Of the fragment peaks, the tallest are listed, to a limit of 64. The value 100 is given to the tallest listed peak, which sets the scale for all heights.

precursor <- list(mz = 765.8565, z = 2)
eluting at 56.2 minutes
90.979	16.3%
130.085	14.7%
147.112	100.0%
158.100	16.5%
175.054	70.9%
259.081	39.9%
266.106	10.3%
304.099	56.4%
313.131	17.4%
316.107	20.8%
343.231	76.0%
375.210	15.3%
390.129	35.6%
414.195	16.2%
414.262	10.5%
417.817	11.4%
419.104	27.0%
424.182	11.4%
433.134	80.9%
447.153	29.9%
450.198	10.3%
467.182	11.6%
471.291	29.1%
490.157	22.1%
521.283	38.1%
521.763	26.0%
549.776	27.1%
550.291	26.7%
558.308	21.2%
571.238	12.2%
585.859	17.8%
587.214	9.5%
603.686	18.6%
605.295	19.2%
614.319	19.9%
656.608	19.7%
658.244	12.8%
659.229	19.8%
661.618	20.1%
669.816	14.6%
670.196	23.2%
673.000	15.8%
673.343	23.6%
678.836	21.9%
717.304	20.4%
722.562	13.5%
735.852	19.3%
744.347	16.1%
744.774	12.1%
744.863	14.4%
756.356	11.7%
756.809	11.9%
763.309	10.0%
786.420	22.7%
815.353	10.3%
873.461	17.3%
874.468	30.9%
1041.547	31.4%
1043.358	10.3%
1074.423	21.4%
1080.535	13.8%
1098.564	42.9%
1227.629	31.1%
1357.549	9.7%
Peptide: [Carbamyl]-MEEGPASLDSGAPVK (confidence 0.90)
Modified residues: carbamylation on the N-terminus
Formula: C63H103N17O25S
Calculated monoisotopic mass: 1529.7032 Da
Precursor mass error: -3.1 ppm
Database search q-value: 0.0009
From protein: Halocyanin (petE, I3R2S6)
Protein positions: 102-116
Neutral mass: 1529.698 Da
Stretches of unproven order: D9-S10, P13-V14
Peak identities: y(1)-NH3 = 130.09, y(1) = 147.11, b(1) = 175.05, b(2) = 304.10, y(3) = 343.23, y(4) = 414.26, b(3) = 433.13, y(5) = 471.29, b(4) = 490.16, y(11)^2 = 521.28, b(5) = 587.21, y(13)-H2O^2 = 605.30, y(13)^2 = 614.32, b(6) = 658.24, y(14)-H2O^2 = 669.82, y(7) = 673.34, y(14)^2 = 678.84, y(8) = 786.42, y(9) = 873.46, y(11) = 1041.55, y(12) = 1098.56, y(13) = 1227.63

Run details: The sample comes from Haloferax mediterranei ATCC 33500. Sample details: strain: R-4 (ATCC 33500); material: membrane fraction (detergent micelles); genotype: wild type; treatment: anaerobic with 50 mM nitrate (denitrifying); time: 6 days anaerobic incubation; medium: 20% salt water with 0.5% yeast extract; extract: Triton X-100 solubilised membrane proteins; method: reversed-phase peptide LC, positive ESI QTOF, Auto MS/MS. Cleaved with trypsin. Fragment ions were generated by CID.